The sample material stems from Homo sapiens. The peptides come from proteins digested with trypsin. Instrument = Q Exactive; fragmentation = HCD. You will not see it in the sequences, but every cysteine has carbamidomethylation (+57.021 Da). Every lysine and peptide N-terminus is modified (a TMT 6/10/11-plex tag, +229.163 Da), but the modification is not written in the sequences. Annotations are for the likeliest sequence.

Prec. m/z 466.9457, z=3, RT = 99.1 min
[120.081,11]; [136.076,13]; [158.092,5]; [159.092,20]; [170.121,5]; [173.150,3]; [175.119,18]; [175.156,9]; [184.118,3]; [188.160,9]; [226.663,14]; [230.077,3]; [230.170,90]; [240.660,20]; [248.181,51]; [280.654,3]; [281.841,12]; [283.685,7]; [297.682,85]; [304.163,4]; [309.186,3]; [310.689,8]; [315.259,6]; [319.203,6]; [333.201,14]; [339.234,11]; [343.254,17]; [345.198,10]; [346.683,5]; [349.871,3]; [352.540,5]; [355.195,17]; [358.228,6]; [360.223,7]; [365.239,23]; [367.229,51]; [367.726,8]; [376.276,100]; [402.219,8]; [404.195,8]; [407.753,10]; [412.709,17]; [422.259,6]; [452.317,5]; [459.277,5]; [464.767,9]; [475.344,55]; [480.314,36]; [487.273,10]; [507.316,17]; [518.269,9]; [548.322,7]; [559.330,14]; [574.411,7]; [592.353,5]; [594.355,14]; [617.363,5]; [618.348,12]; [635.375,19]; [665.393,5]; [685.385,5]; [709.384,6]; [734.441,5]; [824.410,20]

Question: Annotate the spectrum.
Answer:
- 376.276: y1+ +K
- 507.316: y2+ +M
- 635.375: y3+ +Q
- 734.441: y4+ +V
- 367.726: y4++
- 343.254: b1+ +L
- 480.314: b2+ +H
- 240.660: b2++
- 594.355: b3+ +N
- 297.682: b3++
- 665.393: b4+ +A
- 333.201: b4++
- 617.363: y3-H2O+
- 618.348: y3-NH3+
- 315.259: a1+
- 452.317: a2+
- 230.170: tag ion

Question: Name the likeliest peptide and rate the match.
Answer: LHNAVQMK
P(correct): 99%
Could also be: -